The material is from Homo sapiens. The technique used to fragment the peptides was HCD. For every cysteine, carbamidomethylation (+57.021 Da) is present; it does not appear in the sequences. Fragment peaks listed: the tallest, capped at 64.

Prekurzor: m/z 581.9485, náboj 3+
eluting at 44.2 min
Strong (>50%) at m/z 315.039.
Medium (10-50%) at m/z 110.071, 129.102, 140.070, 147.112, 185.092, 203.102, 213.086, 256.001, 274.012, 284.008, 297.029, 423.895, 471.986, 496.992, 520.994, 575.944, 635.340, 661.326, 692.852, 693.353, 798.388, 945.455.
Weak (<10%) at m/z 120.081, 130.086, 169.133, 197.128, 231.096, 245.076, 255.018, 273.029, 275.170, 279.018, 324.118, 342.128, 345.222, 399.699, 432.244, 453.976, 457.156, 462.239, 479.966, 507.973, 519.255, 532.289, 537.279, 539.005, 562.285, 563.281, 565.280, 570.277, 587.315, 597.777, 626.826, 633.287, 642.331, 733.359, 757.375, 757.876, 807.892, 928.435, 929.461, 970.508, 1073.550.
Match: ETEDPVKFHEAWQK (confident, 99%)
Modified residues: none
Molecular formula: C79H114N20O25
Calculated monoisotopic mass: 1742.8264 Da
Bonds covered: 11 of 13
Organism: Homo sapiens
Observed mass: 1742.824 Da
Peak annotations: y10^2 635.340; precursor-H2O^3 575.944; y1-H2O 129.102; b2-H2O 213.086; y11^2 13C 693.353; y6 798.388; y1 147.112; imm(H) 110.071; y7 945.455; y5 661.326; a2 203.102; y11^2 692.852; y8^2 537.279; y12^2 13C 757.876; y4 532.289; y12^2 757.375; y1-NH3 130.086; b2 231.096; b10-H2O^2 597.777; b11-H2O^2 633.287; y6^2 399.699; y2 275.170; b8-H2O 928.435; y8 1073.550; y11^3 462.239; imm(F) 120.081; y10-NH3^2 626.826; y13^2 807.892; b4-H2O 457.156; b3-H2O 342.128